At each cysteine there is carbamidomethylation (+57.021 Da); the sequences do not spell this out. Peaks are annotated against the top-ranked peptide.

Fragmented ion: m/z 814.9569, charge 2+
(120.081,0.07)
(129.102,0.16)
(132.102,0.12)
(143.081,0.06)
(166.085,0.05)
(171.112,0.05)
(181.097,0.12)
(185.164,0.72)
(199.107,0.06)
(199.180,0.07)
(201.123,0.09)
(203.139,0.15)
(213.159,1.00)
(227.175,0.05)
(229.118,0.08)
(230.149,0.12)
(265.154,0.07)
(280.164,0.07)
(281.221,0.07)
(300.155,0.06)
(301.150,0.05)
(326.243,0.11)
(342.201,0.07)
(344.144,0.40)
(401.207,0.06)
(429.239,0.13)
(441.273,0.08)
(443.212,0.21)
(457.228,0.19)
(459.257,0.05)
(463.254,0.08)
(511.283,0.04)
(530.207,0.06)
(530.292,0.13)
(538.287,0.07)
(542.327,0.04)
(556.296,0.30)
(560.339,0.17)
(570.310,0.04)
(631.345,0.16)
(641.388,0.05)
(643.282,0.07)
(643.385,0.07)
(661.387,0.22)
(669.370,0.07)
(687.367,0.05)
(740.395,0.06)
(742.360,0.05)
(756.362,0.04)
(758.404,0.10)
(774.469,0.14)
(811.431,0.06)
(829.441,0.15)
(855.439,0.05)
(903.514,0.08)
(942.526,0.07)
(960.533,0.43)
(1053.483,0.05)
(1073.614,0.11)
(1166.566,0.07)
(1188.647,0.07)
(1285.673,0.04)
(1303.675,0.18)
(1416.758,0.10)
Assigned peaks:
132.102 y1 +L
203.139 y2 +A
560.339 y6
661.387 y7 +T
774.469 y8 +I
903.514 y9 +E
960.533 y10 +G
1073.614 y11 +I
1188.647 y12 +D
1303.675 y13 +D
1416.758 y14 +I
213.159 b2 +VL
326.243 b3 +I
441.273 b4 +D
556.296 b5 +D
855.439 b8 +IGE
542.327 y6-H2O
643.385 y7-H2O
942.526 y10-H2O
1285.673 y13-H2O
538.287 b5-H2O
740.395 b15-H2O++
185.164 a2
143.081 int(AA)
171.112 int(IG)
199.180 int(LI-CO)
201.123 int(ID-CO)
227.175 int(LI)
229.118 int(ID)
230.149 int(TK)
300.155 int(IGE)
301.150 int(GTAA)
342.201 int(LID)
344.144 int(IDD)
457.228 int(LIDD)
ID: VLIDDIGEITKGTAAL, near certain, 99%
Formula: C72H125N17O25; Theoretical neutral mass: 1627.9033 Da; Matched intensity: 70%; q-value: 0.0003; From protein: Protein piccolo (PCLO, Q9Y6V0); Species: Homo sapiens; Precursor neutral mass: 1627.899 Da; Order taken from the database: V1-L2, K11-A14

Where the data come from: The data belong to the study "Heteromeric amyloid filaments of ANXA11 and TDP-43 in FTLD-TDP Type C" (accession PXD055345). The sample comes from Homo sapiens. Sample conditions: material: prefrontal cortex, sarkosyl-insoluble filament extract; clinical group: FTLD-TDP type C; extract: sarkosyl-insoluble, chymotrypsin digest; fraction: 1. Proteolytic enzyme: chymotrypsin. The spectra come from Q Exactive Plus, and fragmentation was by HCD.